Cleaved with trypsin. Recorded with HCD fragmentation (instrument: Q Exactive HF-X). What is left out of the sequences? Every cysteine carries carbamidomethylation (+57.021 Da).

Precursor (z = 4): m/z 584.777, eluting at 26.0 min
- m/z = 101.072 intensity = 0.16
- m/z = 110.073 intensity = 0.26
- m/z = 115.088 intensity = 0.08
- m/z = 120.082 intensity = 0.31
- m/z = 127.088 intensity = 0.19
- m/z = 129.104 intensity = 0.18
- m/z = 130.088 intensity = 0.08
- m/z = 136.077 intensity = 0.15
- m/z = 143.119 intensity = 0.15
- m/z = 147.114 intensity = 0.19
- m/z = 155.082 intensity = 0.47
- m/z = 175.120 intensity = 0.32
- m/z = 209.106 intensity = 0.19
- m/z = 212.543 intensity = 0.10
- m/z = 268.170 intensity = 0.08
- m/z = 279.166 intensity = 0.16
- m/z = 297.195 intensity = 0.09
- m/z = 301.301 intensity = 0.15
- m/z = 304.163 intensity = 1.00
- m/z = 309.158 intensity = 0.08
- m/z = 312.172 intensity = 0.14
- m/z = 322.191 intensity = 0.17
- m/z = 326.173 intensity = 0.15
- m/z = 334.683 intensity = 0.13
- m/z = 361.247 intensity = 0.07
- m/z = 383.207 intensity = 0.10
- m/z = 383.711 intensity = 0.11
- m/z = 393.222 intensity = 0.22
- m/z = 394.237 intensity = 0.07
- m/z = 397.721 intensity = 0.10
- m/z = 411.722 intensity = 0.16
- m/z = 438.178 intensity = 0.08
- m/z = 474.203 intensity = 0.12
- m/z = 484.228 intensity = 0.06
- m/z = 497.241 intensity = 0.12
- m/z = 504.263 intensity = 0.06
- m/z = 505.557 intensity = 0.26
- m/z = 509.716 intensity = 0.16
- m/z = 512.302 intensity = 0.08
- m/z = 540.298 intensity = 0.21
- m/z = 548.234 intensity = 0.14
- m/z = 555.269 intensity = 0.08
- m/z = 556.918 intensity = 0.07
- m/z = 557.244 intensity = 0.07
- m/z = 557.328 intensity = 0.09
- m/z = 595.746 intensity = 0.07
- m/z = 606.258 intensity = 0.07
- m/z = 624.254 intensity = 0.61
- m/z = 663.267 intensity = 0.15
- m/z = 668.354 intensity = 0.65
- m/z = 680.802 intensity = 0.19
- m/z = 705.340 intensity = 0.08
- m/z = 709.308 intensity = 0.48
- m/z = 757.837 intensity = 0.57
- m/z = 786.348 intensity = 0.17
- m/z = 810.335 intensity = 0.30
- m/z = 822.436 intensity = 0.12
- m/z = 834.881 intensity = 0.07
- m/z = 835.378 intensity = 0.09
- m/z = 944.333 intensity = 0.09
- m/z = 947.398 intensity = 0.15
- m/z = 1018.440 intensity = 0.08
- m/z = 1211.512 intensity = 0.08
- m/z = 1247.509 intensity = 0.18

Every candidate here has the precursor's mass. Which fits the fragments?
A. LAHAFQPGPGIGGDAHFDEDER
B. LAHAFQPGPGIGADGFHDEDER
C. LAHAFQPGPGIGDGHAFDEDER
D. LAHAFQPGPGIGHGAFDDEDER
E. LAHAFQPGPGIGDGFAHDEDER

A

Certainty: secure, 99%
Labelled peaks:
y1	175.120
y2	304.163
y4	548.234
y5	663.267
y6	810.335
y7	947.398
y7^2	474.203
y8	1018.440
y8^2	509.716
y10^2	595.746
y11	1247.509
y11^2	624.254
y12^2	680.802
y13^2	709.308
y14^2	757.837
y14^3	505.557
y15^2	786.348
y16^2	834.881
y16^3	556.918
b3	322.191
b4	393.222
b5	540.298
b6	668.354
b6^2	334.683
b7^2	383.207
b8	822.436
b8^2	411.722
b6-17^2	326.173
a5	512.302
int PG-28	127.088
int PG	155.082
int AH	209.106
int PGI	268.170
int PGPG	309.158
int PGIGGD	497.241
imm. Q	101.072
imm. H	110.073
imm. F	120.082
y16^2 isotope	835.378